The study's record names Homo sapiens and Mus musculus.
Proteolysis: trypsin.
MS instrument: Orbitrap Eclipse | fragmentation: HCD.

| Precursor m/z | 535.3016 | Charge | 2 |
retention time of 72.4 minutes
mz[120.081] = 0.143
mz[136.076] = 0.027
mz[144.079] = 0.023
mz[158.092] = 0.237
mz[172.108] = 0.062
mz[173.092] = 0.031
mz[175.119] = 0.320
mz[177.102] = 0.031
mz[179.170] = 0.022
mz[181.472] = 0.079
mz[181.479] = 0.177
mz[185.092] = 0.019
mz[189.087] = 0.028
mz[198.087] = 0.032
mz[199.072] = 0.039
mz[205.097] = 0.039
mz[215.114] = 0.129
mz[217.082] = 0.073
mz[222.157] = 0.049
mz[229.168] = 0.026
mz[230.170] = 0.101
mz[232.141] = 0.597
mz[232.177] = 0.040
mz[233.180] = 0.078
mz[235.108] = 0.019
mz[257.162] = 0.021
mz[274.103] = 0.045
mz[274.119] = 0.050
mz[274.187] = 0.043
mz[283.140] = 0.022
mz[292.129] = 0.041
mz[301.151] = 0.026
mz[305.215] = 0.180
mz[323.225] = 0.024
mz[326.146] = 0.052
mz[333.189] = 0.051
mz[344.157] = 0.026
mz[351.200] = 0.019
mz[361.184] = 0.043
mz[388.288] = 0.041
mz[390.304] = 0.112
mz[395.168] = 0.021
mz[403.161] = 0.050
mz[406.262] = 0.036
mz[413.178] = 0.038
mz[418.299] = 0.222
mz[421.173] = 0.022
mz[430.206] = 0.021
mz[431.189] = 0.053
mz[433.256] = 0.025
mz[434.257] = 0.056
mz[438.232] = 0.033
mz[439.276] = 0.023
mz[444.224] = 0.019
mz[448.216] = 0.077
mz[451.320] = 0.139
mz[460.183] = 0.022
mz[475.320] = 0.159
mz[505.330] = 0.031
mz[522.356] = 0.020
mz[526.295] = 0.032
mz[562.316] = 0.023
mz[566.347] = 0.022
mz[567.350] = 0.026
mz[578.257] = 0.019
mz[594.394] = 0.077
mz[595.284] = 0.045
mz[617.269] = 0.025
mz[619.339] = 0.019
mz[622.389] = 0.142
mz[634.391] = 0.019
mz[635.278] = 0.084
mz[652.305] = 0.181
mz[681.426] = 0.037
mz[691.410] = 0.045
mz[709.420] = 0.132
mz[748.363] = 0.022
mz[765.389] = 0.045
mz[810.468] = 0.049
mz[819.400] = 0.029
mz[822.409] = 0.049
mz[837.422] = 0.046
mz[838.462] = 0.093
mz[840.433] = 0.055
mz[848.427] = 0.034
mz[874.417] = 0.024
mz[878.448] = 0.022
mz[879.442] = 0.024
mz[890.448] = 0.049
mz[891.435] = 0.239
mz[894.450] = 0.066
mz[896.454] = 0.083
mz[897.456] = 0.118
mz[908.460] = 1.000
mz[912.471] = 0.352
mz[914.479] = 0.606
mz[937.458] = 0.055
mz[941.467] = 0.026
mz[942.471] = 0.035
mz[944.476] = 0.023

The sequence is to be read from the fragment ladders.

The precursor has m/z 535.3016 and charge 2+, which gives a neutral mass of 1068.589 Da.

Take water plus a proton (19.018) as the start and read the y series from the C-terminus:
y1 175.119: +156.101 = R
y2 232.141: +57.022 = G
y3 361.184: +129.043 = E
y4 448.216: +87.032 = S
y5 595.284: +147.068 = F
y6 652.305: +57.021 = G
Delta (MH+ - last y): 417.29 = L/I with the terminal +304.21

b series, N-terminal residue first, counted from a proton (1.007):
b1 418.299: +417.292 = L/I with the terminal +304.21
b2 475.320: +57.021 = G
b3 622.389: +147.069 = F
b4 709.420: +87.031 = S
b5 838.462: +129.042 = E
Beyond the last b ion, up to the whole peptide (MH+, less water): 213.12 = a mass that would fit G + R, or N + V

Peptide: [+304.2071]-IGFSEGR | calculated mass: 1068.589 Da. These steps cannot tell L from I.

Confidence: 0.99
Assigned peaks:
y1 175.119
y2 232.141
y3 361.184
y4 448.216
y5 595.284
y6 652.305
b1 418.299
b2 475.320
b3 622.389
b4 709.420
b5 838.462
y1-NH3 158.092
y2-NH3 215.114
y3-NH3 344.157
y4-H2O 430.206
y4-NH3 431.189
y5-NH3 578.257
y6-NH3 635.278
b4-H2O 691.410
a1 390.304
a3 594.394
a4 681.426
a5 810.468
prec-H2O²⁺ 526.295
internal SEG 274.103
internal GFS-H2O 274.119
internal GFS 292.129
internal GFSE 421.173
immonium F 120.081
tag ion 305.215